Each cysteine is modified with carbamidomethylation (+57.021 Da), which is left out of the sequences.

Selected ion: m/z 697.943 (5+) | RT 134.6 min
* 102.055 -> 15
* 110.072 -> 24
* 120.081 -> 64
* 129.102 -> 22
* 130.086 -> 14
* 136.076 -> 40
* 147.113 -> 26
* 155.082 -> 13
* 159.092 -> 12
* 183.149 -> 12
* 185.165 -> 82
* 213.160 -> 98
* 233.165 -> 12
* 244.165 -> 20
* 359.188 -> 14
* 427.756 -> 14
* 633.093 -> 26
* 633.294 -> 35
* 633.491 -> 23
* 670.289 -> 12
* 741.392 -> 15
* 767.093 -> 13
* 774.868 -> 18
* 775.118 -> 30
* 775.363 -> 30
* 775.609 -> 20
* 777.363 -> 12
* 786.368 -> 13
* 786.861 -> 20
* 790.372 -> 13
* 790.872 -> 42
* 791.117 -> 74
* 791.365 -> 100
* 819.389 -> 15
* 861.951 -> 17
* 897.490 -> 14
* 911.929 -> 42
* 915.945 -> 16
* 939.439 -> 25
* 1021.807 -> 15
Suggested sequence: LVLPGGIDTHTHM(ox)QFPFMGSRSIDDFHQGTK 60%
Neutral mass: 3484.679 Da
Interpreted peaks: 110.072: imm. H | 120.081: imm. F | 129.102: y1-H2O | 130.086: y1-NH3 | 147.113: y1 | 185.165: a2 | 213.160: b2 | 359.188: y6²⁺ | 911.929: y16²⁺ | 1021.807: y27³⁺

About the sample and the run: The sample material stems from Homo sapiens. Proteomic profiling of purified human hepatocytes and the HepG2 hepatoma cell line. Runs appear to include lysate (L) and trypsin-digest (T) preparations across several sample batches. Sample details: method: Q Exactive, LC-MS/MS. Protease used: trypsin. Fragmentation technique: HCD.